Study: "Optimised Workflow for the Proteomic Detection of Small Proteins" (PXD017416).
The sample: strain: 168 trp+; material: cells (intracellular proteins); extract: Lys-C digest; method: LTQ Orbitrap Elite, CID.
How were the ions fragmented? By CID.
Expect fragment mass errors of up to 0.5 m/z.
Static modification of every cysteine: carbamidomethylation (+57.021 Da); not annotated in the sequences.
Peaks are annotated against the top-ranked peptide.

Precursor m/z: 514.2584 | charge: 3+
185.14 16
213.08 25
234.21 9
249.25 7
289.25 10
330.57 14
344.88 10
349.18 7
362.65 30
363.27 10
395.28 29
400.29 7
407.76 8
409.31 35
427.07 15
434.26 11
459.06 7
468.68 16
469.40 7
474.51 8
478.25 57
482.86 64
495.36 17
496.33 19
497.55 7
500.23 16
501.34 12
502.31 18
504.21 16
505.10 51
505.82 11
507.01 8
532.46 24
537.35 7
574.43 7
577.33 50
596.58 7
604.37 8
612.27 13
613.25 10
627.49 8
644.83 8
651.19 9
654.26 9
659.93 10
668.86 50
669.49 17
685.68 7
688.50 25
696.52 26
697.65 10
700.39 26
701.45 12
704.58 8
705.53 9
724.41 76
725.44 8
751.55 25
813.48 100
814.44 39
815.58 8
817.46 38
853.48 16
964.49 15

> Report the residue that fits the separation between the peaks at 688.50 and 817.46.
The match is glutamate (E): gap 128.96, residue mass 129.04.

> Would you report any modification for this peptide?
Modifications to report: none.

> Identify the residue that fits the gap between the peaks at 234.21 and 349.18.
They sit 114.97 apart, and that matches aspartate (D) (residue mass 115.03).

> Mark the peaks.
724.41 y6
482.86 b8^2+
478.25 y4
577.33 y5
668.86 y11^2+
817.46 b7
409.31 b7^2+
362.65 y6^2+
688.50 b6
532.46 b9^2+
853.48 y7
964.49 b8
612.27 y10^2+
344.88 b6^2+
289.25 y5^2+
654.26 b11^2+
234.21 y2
725.44 y6 isotope
349.18 y3
400.29 b7-H2O^2+

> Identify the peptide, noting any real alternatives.
GFIRDVEFVEDSK [0.99]